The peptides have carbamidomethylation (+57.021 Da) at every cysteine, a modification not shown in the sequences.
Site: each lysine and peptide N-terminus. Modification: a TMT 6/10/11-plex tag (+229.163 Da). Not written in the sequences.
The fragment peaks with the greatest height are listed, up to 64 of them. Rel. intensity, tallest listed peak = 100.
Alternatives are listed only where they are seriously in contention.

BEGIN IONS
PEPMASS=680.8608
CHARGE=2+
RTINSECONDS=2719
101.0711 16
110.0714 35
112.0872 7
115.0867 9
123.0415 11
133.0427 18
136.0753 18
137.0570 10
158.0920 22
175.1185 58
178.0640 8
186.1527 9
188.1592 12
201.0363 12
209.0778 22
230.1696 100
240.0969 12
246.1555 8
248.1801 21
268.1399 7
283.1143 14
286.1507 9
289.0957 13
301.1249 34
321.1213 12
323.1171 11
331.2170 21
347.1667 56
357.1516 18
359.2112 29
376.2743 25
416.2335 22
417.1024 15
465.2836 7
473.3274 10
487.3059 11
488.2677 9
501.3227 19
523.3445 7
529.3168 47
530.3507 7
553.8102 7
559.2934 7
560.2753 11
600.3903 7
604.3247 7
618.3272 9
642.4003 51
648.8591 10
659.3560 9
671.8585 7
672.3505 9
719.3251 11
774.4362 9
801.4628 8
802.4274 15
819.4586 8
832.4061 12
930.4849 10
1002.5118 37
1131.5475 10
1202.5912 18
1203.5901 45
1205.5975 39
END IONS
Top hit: EGLLCQQQR
ID confidence: near certain, 99%
Modifications: only the fixed ones
Calculated mass: 1359.7132 Da
Mass error: -4.5 ppm
Cleavages seen: 7 of 8
From protein: Ubiquitin carboxyl-terminal hydrolase 48 (Usp48, Q3V0C5)
Position in protein: 863-871
Measured neutral mass: 1359.707 Da
Identified fragments: 175.1185 is y1+, 559.2934 is y4+, 719.3251 is y5+, 832.4061 is y6+, 1002.5118 is y8+, 359.2112 is b1+, 416.2335 is b2+, 529.3168 is b3+, 642.4003 is b4+, 802.4274 is b5+, 930.4849 is b6+, 158.0920 is y1-NH3+, 286.1507 is y2-NH3+, 331.2170 is a1+, 501.3227 is a3+, 774.4362 is a5+, 671.8585 is parent-H2O++, 672.3505 is parent-NH3++, 101.0711 is imm. Q, 112.0872 is imm. R-NH3, 133.0427 is imm. C(cam), 230.1696 is cleaved tag

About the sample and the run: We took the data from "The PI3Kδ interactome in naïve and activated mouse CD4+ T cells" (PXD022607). Sample: Mus musculus. Conditions of this sample: material: CD4+ T cell blasts; extract: streptavidin affinity purification; mixed: p110δ-AviTag vs control pull-down, unstimulated vs TCR-stimulated. Proteolysis: trypsin. Instrument = Q Exactive Plus; fragmentation = HCD.